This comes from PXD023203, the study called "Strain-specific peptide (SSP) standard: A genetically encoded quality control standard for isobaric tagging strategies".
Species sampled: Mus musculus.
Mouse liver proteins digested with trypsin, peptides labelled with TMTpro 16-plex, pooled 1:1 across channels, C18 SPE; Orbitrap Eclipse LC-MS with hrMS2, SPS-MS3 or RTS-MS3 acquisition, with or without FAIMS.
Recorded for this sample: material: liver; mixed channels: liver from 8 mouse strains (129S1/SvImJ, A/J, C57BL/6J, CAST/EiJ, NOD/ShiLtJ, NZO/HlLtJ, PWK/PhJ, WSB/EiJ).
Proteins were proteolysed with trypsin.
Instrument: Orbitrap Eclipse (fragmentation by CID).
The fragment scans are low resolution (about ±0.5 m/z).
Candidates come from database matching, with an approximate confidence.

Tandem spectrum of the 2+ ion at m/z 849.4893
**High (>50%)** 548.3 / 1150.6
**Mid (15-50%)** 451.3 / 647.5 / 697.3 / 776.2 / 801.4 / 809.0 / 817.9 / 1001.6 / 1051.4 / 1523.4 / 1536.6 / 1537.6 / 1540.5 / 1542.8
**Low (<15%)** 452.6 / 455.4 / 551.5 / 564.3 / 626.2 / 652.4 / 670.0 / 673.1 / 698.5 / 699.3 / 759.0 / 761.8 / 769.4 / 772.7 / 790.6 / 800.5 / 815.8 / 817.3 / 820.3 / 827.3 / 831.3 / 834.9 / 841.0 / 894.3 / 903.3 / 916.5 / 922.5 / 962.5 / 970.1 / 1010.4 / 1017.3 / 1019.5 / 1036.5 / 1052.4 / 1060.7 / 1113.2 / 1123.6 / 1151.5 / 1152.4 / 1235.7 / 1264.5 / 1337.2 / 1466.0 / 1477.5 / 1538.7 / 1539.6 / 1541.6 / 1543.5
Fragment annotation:
mz,ion
451.3,y1 +K[TMTpro]
548.3,y2 +P
647.5,y3 +V
452.6,y5(2+) +QE
1001.6,y6 +P
1235.7,y8 +YA
626.2,b3 +[TMTpro]-GTY
697.3,b4 +A
922.5,b6 +PQ
1051.4,b7 +E
1150.6,b8 +V
776.2,y4 or b5-H2O
1052.4,b7 13C
1151.5,b8 13C
Candidates:
#1 [TMTpro]-GTYAPQEVPK[TMTpro] (0.99)
Monoisotopic mass: 1696.9645 Da; Mass error: -0.3 ppm; Matched intensity: 45%; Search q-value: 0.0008; Order not shown by the fragments: G1-T2